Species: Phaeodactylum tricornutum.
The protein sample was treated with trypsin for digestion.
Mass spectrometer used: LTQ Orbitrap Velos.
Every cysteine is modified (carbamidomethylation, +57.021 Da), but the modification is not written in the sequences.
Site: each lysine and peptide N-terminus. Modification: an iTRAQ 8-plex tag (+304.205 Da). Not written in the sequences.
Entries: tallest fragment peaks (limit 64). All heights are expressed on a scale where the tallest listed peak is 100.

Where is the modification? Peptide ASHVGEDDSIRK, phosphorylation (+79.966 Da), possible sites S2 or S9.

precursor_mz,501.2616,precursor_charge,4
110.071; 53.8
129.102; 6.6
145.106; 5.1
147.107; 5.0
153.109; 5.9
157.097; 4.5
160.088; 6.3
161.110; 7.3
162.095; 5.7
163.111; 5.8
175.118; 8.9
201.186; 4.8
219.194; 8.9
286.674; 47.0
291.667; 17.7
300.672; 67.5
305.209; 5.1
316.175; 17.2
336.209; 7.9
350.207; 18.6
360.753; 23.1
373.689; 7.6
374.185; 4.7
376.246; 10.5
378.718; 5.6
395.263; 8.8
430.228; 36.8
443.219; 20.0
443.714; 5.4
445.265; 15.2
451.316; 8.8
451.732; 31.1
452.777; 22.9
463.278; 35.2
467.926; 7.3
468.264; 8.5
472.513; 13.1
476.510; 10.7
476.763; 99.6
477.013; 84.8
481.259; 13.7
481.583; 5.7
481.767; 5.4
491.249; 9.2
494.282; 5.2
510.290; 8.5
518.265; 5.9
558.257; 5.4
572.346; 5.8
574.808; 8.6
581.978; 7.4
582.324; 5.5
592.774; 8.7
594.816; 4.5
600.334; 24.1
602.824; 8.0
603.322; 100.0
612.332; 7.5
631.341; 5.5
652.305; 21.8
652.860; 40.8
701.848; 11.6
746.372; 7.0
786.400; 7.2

The ion evidence from b3(2+) at 300.672, b2 at 463.278 and b3 at 600.334 matches a modified S9 and not a modification on S2. Modified at S9: ASHVGEDDS(ph)IRK.

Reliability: near certain
Peak labels:
- 451.32: y1
- 360.75: y3(2+)
- 652.31: y8(2+)
- 701.85: y9(2+)
- 376.25: b1
- 463.28: b2
- 600.33: b3
- 300.67: b3(2+)
- 350.21: b4(2+)
- 378.72: b5(2+)
- 558.26: b8(2+)
- 395.26: y4-98(2+)
- 452.78: y5-98(2+)
- 510.29: y6-98(2+)
- 574.81: y7-98(2+)
- 603.32: y8-98(2+)
- 652.86: y9-98(2+)
- 445.27: b2-18
- 582.32: b3-18
- 291.67: b3-18(2+)
- 592.77: b9-98(2+)
- 572.35: a3
- 476.76: precursor-98(4+)
- 129.10: internal VG-28
- 157.10: internal VG
- 110.07: imm H
- 305.21: tag ion
- 477.01: precursor-98(4+) isotope